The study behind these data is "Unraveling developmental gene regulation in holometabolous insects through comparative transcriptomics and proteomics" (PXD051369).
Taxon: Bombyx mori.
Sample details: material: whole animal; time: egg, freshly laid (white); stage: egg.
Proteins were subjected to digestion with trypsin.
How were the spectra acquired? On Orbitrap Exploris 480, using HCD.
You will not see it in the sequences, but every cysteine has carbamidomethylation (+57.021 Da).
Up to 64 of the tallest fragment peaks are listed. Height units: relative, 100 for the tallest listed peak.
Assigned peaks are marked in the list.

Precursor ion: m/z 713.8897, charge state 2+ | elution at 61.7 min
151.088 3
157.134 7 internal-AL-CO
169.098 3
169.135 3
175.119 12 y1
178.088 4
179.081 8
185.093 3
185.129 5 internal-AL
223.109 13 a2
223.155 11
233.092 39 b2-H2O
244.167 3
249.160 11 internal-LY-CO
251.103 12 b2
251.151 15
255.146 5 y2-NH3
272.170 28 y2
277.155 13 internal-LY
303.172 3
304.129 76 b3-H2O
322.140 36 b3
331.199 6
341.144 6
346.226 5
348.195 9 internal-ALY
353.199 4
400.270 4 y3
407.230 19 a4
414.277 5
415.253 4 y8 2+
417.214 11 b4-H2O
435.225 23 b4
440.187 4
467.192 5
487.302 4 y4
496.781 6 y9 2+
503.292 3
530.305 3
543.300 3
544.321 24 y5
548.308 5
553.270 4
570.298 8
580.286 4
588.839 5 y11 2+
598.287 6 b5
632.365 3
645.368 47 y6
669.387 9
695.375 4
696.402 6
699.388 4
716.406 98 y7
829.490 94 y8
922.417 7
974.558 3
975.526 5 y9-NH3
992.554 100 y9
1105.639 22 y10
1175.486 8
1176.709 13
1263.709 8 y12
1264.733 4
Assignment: YSALYLATGSKPR
How sure: 99%
Close rivals: -
Molecular formula: C65H103N17O19 | Theoretical neutral mass: 1425.7616 Da | Bonds covered: 12 of 12 | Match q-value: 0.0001 | Observed mass: 1425.765 Da | Stretches of unproven order: none